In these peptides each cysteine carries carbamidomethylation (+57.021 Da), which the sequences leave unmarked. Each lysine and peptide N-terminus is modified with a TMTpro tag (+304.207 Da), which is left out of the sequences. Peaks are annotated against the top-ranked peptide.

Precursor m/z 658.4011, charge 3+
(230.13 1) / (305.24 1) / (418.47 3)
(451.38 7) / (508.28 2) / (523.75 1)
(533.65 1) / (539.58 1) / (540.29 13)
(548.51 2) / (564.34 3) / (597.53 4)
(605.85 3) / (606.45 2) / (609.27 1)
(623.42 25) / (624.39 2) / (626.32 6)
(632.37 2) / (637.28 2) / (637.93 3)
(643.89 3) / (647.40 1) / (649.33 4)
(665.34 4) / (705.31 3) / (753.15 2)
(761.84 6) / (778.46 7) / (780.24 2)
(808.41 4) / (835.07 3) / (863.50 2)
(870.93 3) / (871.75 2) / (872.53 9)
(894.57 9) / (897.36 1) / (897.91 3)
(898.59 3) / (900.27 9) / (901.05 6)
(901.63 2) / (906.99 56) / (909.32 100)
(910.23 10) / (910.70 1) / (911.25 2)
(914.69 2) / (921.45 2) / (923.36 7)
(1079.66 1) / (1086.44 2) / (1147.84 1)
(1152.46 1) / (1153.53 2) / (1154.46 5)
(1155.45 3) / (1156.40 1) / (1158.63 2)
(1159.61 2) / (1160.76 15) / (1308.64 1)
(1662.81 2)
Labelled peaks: 418.47 = b1, 451.38 = y1, 540.29 = b4^2+, 564.34 = y2, 597.53 = b5^2+, 665.34 = y3, 705.31 = b7^2+, 761.84 = b8^2+, 778.46 = y8^2+, 894.57 = y5, 1079.66 = b4
Putative peptide: LNKDNDTLK
P(correct): 90%
Modified residues: only the fixed ones
Elemental formula: C68[13C]21H152N16[15N]6O26
Calculated monoisotopic mass: 1972.1775 Da
Error: +2.0 ppm
Matched intensity: 15%
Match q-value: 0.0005
Observed mass: 1972.181 Da

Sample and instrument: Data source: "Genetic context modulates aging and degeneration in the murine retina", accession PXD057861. The sample material stems from Mus musculus. Sample details: material: retina; mixed conditions: nine mouse strains at 4, 12 and 18 months, both sexes, plus pooled carrier channel. Enzyme used for proteolysis: trypsin. How were the spectra acquired? On Orbitrap Eclipse, using CID. Fragments were measured at unit resolution, so match them within 0.5 m/z.